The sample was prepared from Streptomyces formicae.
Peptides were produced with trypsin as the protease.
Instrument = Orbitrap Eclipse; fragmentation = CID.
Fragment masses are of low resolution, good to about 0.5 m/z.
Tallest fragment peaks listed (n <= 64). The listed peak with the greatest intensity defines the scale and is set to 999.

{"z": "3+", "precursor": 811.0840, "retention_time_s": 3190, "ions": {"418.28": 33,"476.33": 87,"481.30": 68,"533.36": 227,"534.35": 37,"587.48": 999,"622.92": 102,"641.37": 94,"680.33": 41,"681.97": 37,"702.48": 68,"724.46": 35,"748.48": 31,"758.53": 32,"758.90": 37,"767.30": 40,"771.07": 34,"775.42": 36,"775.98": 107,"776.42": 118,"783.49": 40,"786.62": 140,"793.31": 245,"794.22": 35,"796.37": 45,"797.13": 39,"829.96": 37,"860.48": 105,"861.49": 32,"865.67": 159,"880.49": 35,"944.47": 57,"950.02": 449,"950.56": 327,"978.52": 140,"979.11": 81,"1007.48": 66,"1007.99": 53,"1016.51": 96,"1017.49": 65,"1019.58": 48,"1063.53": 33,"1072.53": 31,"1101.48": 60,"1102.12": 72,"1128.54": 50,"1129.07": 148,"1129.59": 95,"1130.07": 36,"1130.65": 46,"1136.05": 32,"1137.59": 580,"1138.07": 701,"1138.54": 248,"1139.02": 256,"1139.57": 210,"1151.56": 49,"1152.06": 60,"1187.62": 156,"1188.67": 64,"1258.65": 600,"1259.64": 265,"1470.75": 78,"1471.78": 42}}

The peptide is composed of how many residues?
Its length is 20 residues.

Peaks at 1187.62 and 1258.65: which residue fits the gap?
With a residue mass of 71.04, alanine (A) matches the gap of 71.03.

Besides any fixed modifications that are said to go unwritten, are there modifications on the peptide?
Yes, it has a TMTpro tag on the N-terminus.

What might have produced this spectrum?
(tmtpro)-LDSQGRPDAPTESAPETSLR 99%

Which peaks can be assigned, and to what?
587.48 -> b8^2, 1258.65 -> y12, 950.02 -> y18^2, 1259.64 -> y12 13C, 533.36 -> b2, 865.67 -> b14^2, 1187.62 -> y11, 1129.07 -> b19^2, 786.62 -> b12^2, 978.52 -> b16^2, 860.48 -> y8, 622.92 -> b9^2, 476.33 -> y4, 1470.75 -> y14, 702.48 -> y6, 481.30 -> b6^2, 1007.48 -> y19^2, 1188.67 -> y11 13C, 944.47 -> b6-NH3, 1471.78 -> y14 13C, 534.35 -> b2 13C, 829.96 -> b13^2, 418.28 -> b1, 1063.53 -> b18-H2O^2, 861.49 -> y8 13C, 748.48 -> b4

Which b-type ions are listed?
b1, b2, b4, b6, b8, b9, b12, b13, b14, b16 and b19.

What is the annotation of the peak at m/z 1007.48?
The signal at m/z 1007.48 corresponds to y19^2, namely the last 19 residues (DSQGRPDAPTESAPETSLR), charge 2+.

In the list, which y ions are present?
y4, y6, y8, y11, y12, y14, y18 and y19.

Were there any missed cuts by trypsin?
None present.